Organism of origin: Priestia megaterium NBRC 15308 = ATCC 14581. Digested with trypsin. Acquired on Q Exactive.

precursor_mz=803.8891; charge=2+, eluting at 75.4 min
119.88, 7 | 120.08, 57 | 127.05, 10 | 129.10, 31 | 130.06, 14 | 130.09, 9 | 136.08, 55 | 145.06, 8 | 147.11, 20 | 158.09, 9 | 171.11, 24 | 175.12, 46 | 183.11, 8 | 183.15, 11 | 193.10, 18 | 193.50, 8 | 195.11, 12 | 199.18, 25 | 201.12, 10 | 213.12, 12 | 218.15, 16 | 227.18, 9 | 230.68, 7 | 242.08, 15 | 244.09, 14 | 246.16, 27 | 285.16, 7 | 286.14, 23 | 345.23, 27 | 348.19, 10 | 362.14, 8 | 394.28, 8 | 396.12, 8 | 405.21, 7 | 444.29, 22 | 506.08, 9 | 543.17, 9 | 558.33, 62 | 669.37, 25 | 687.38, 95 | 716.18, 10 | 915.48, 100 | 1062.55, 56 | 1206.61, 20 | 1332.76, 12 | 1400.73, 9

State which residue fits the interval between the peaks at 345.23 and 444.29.
The residue matching the gap of 99.06 is valine (V), residue mass 99.07.

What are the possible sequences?
LGDDGSFLDENVVAR (secure)

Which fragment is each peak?
120.08: imm F, 127.05: int GS-H2O, 145.06: int GS, 158.09: y1-NH3, 171.11: b2, 175.12: y1, 244.09: int EN, 246.16: y2, 286.14: b3, 345.23: y3, 348.19: int SFL, 405.21: int GSFL, 444.29: y4, 558.33: y5, 669.37: y6-H2O, 687.38: y6, 915.48: y8, 1062.55: y9, 1206.61: y11

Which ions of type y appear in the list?
y1, y2, y3, y4, y5, y6, y8, y9 and y11.